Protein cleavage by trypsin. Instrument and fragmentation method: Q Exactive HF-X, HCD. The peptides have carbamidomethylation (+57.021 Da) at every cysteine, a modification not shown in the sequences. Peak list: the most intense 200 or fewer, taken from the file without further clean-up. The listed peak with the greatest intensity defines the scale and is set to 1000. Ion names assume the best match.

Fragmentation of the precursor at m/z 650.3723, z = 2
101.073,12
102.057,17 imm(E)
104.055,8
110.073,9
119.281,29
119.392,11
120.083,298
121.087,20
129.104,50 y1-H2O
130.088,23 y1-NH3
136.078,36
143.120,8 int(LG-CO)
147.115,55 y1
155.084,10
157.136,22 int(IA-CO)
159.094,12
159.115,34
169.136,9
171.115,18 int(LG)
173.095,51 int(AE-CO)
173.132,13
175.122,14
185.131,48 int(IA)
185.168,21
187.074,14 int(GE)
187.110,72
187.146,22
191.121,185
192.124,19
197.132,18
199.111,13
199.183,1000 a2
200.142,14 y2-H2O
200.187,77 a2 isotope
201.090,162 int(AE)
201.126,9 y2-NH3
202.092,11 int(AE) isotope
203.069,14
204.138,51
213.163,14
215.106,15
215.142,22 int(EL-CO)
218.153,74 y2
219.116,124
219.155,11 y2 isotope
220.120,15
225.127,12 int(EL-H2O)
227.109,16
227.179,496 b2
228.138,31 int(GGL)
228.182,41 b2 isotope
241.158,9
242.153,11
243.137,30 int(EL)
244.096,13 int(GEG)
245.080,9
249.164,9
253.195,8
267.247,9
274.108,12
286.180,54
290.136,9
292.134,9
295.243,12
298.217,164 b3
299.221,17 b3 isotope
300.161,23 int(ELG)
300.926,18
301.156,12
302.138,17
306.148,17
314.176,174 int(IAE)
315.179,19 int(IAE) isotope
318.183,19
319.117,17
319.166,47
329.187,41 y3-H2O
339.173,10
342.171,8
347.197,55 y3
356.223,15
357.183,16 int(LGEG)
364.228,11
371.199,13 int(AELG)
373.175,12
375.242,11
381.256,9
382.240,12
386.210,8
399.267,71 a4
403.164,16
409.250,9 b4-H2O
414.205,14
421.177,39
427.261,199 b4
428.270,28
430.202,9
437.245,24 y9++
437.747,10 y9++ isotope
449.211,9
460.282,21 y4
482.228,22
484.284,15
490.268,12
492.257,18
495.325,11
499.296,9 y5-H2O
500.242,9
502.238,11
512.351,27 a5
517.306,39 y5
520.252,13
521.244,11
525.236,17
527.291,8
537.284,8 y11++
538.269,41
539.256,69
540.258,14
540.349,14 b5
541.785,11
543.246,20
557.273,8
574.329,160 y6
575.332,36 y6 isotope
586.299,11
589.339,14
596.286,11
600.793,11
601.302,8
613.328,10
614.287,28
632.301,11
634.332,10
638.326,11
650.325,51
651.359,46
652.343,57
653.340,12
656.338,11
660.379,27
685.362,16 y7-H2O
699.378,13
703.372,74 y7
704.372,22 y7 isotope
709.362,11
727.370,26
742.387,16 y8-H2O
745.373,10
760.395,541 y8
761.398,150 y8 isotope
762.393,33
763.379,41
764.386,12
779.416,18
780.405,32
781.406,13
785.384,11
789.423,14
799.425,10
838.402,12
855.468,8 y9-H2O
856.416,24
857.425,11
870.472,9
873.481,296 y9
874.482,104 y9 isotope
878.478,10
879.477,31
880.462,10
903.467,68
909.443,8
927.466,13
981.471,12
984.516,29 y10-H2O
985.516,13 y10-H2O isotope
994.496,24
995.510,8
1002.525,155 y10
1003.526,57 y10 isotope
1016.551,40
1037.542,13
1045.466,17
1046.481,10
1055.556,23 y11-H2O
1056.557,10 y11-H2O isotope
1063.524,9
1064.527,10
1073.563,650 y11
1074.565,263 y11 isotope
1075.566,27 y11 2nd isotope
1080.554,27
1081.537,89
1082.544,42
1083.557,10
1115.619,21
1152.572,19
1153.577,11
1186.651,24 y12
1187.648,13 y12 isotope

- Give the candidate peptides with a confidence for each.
    LIAELGEGGLEAK [confident, 99%]

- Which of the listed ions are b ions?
  b2, b3, b4 and b5.

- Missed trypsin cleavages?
  There are none.

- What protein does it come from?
  DegV family protein (CNY62_10915, A0A1D2KZS7, Brochothrix thermosphacta), residues 187 to 199 (shared; other genes: 1).

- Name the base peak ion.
  m/z 199.183 is labelled a2, which refers to the first 2 residues (LI), charge 1+, minus CO.